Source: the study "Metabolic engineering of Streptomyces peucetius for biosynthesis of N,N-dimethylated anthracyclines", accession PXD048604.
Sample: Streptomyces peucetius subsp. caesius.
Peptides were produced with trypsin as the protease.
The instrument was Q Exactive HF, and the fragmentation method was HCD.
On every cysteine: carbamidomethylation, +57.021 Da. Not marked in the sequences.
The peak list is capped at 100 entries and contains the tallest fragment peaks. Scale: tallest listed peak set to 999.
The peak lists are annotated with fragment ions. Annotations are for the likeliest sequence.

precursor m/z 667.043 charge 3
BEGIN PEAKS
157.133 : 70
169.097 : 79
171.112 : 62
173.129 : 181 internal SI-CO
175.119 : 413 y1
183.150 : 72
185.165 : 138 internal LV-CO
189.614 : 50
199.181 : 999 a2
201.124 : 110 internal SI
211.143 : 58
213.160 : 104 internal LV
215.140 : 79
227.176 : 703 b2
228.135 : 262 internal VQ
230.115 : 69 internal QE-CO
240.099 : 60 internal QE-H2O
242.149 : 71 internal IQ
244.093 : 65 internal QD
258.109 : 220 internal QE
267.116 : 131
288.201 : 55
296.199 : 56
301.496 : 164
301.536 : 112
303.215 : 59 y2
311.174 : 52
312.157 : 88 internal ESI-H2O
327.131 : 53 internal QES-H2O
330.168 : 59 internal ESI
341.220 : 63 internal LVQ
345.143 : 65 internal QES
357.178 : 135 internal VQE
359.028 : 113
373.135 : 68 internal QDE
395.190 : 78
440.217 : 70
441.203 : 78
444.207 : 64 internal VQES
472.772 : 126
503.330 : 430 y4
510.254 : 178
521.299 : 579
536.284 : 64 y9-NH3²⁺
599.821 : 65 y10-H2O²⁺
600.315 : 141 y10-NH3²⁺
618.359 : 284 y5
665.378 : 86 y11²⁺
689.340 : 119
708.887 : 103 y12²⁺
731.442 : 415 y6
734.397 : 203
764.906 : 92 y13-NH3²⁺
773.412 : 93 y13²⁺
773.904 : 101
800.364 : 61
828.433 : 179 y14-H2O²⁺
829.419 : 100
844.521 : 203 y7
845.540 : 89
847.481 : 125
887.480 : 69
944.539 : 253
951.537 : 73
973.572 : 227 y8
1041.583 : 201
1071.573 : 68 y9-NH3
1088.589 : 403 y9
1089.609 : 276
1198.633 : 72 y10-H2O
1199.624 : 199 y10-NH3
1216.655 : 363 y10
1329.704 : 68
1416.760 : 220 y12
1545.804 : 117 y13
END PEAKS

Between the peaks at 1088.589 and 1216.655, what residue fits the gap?
The residue matching the gap of 128.066 is glutamine (Q), residue mass 128.059.

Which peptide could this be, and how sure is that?
1. LLVQESIQDELLDSLKR, probability 0.99